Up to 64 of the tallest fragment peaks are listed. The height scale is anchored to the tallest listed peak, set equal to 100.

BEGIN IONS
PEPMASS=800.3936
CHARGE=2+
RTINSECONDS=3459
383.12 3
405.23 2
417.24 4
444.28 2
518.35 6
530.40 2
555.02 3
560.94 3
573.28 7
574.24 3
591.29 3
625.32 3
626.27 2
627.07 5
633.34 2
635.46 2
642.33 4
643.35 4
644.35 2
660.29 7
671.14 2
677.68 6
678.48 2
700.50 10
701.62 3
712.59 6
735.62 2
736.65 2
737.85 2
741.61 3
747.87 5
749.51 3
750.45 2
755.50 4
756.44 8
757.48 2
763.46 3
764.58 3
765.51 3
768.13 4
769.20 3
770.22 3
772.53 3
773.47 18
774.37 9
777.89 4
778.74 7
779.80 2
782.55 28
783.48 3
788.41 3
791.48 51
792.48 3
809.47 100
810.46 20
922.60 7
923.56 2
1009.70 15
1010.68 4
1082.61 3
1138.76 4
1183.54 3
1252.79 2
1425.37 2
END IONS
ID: EAFNESIPH(cam)TIER (low, 45%) or EAFNESIPH(cam)TLER (low, 45%)
Mass alone cannot separate the I and L versions.
Precursor neutral mass: 1598.773 Da
Peak assignments (first sequence): {"y6": 809.47, "y6 isotope": 810.46, "b7-H2O": 773.47, "y8": 1009.70, "y11^2+": 700.50, "b7-H2O isotope": 774.37, "y7": 922.60, "b5-H2O": 573.28, "b6-H2O": 660.29, "y5": 712.59, "y4": 518.35, "y10^2+": 627.07, "y3": 417.24, "y9": 1138.76, "y8 isotope": 1010.68, "b5": 591.29, "b9": 1082.61, "b10": 1183.54, "a7": 763.46, "y7 isotope": 923.56, "b4-H2O": 444.28}

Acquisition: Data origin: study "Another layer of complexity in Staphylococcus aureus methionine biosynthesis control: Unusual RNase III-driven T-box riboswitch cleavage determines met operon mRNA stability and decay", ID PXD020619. The sample originates from Staphylococcus aureus subsp. aureus str. Newman. Sample details: strain: Newman; material: cells; medium: chemically defined medium without methionine; treatment: methionine addition after methionine deprivation; dose: 10 mM methionine; time: 60 min after methionine addition; method: Orbitrap Elite, label-free. Proteins were digested with trypsin. Fragmentation technique: CID. Expect fragment mass errors of up to 0.5 m/z.